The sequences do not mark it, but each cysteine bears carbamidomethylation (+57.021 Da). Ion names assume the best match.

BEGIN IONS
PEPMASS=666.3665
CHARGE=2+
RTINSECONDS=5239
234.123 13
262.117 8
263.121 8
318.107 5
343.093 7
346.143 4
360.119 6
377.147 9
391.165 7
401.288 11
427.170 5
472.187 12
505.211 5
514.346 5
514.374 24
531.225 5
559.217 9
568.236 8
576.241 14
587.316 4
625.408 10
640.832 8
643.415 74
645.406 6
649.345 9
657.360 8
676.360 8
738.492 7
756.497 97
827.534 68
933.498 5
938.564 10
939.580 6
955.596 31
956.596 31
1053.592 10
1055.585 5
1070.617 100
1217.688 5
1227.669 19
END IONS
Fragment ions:
ion	m/z
a2	234.123
b2	262.117
b3-NH3	360.119
b3	377.147
int(FDQ)	391.165
y3	401.288
b4	505.211
y4	514.374
b5-NH3	559.217
b5	576.241
y5-H2O	625.408
y5	643.415
p-H2O++	657.360
y6-H2O	738.492
y6	756.497
y7	827.534
y8-NH3	938.564
y8	955.596
y8 isotope	956.596
y9-NH3	1053.592
y9	1070.617
y10	1217.688
Suggested sequence: NFDQALELILR - 0.99
Modifications: none
Elemental formula: C60H98N16O18
Calculated mass: 1330.7245 Da
Precursor error: -4.5 ppm
Matched intensity: 81%
Bonds covered: 8 of 10
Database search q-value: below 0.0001
Residues the ladder does not order: I9-R11

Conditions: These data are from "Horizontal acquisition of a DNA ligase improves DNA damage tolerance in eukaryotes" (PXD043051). Sample from Adineta vaga. Sample conditions: material: whole animal soluble protein extract. Enzyme used for proteolysis: trypsin. Acquisition instrument: timsTOF Pro.